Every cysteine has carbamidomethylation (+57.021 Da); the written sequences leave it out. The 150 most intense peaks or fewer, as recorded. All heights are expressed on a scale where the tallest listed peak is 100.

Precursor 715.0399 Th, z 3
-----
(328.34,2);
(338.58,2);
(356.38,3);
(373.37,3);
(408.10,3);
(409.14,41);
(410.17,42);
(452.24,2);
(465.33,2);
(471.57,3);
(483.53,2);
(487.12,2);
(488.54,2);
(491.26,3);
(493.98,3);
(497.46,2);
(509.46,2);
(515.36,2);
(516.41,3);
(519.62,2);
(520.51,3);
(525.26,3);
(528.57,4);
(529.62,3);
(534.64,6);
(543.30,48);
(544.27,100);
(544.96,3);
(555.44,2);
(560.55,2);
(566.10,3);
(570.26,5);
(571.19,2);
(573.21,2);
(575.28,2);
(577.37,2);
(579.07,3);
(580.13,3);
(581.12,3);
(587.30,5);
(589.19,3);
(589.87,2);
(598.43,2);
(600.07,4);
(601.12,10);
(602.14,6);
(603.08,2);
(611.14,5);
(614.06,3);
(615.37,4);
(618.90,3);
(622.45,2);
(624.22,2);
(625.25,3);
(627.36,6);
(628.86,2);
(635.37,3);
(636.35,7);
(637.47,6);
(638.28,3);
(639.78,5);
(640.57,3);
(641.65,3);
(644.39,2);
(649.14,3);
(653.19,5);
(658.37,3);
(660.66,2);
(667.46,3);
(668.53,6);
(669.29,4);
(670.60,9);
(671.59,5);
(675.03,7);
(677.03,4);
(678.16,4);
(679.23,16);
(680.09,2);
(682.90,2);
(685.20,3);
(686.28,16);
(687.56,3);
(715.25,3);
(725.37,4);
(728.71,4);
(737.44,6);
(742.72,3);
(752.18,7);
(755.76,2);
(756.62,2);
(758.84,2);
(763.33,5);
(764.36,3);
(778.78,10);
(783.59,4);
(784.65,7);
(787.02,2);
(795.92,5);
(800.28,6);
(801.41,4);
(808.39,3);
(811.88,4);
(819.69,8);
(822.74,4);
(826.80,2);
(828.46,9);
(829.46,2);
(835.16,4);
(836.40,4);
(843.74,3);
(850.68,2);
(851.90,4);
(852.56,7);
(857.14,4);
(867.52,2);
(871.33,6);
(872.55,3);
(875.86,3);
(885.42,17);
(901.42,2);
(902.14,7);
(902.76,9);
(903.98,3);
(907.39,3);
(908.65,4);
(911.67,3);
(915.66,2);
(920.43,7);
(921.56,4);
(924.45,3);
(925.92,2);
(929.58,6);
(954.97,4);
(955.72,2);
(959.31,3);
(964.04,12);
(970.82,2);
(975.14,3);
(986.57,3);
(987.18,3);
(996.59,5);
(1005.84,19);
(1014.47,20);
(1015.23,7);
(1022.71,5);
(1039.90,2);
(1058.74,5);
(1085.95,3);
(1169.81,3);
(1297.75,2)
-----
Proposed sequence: DRMLATLQGVDAVDAVLASTP
Est. probability: 99%
Formula: C91H155N25O32S
Monoisotopic mass: 2142.0991 Da
Precursor error: -0.6 ppm
Bonds covered: 10 of 20
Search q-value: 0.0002
Protein match: ATP-dependent 6-phosphofructokinase (pfk1, O42938)
Protein's organism: Schizosaccharomyces pombe
Assigned peaks: 658.37 (y7+), 929.58 (b8+), 986.57 (b9+), 543.30 (b10++), 601.12 (b11++), 686.28 (b13++), 778.78 (b15++), 828.46 (b16++), 885.42 (b17++), 964.04 (b19++), 1014.47 (y20++ or b20++)

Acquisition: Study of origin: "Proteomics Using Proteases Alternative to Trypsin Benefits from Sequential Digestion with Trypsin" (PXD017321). The sample was prepared from Schizosaccharomyces pombe OY26. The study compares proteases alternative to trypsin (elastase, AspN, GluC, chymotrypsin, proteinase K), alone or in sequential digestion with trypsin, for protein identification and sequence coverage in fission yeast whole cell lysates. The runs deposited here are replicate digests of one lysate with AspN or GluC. Recorded for this sample: strain: oy26; material: whole cell lysate; extract: in-gel digest with AspN. The enzyme used for digestion was Asp-N. MS/MS on LTQ Orbitrap Elite, fragmentation by CID. Fragment m/z values are accurate only to about 0.5.